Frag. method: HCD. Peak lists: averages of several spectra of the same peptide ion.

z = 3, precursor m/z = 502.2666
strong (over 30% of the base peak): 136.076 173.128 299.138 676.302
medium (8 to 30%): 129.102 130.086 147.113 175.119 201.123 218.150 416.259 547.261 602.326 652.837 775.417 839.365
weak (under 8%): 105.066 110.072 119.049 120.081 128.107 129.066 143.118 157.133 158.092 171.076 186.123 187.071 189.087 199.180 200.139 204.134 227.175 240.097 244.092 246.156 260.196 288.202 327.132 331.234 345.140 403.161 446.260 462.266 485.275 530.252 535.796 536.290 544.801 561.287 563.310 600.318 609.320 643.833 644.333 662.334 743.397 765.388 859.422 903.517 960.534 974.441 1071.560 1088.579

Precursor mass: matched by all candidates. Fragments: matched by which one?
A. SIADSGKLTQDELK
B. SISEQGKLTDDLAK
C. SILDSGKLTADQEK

B
Compare the matched b and y ions: 4 for A, 13 for B and 3 for C.

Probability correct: 99%
Annotation: a2 = 173.128 | y12^2 = 652.837 | y1-H2O = 129.102 | y1 = 147.113 | b2 = 201.123 | y7 = 775.417 | y2 = 218.150 | y1-NH3 = 130.086 | y9 = 960.534 | y10-NH3^2 = 536.290 | y6 = 662.334 | y3 = 331.234 | y4 = 446.260 | internal SEQ-H2O = 327.132 | y10-H2O^2 = 535.796 | y10^2 = 544.801 | internal GK = 186.123 | y12-H2O^2+i = 644.333 | internal SEQ = 345.140 | y2-H2O = 200.139 | y5 = 561.287 | y8 = 903.517 | y12-H2O^2 = 643.833 | y11-H2O^2 = 600.318 | y10-NH3 = 1071.560 | y11^2 = 609.320